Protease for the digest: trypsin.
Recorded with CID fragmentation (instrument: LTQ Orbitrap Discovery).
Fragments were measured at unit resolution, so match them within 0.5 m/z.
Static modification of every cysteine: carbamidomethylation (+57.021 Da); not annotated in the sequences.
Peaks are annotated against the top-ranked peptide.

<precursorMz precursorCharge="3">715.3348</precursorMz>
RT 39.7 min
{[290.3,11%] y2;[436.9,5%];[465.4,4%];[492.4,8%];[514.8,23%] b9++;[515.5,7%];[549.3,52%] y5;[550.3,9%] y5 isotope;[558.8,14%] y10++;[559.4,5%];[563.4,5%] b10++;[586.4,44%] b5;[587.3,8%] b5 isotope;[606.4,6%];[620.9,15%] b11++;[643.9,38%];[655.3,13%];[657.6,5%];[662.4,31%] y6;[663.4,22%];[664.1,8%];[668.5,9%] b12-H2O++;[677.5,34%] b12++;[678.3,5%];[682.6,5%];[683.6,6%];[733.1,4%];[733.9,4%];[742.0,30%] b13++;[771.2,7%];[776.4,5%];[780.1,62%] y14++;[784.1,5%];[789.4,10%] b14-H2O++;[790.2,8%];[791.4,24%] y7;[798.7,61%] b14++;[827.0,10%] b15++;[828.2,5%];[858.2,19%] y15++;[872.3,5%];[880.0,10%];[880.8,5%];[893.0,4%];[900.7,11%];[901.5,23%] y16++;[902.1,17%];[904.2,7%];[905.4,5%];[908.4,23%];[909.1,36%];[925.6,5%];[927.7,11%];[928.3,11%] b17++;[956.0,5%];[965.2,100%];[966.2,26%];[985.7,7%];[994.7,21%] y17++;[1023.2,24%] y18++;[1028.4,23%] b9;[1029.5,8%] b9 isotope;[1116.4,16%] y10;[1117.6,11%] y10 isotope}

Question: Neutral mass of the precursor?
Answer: From (m/z − 1.00728) × 3 we get 2142.983 Da.

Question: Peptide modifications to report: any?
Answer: No, there is none to report.

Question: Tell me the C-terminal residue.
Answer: Arginine (R).

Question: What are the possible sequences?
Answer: VGWSRPGCQPDLELGSDDR
Certainty: secure, 99%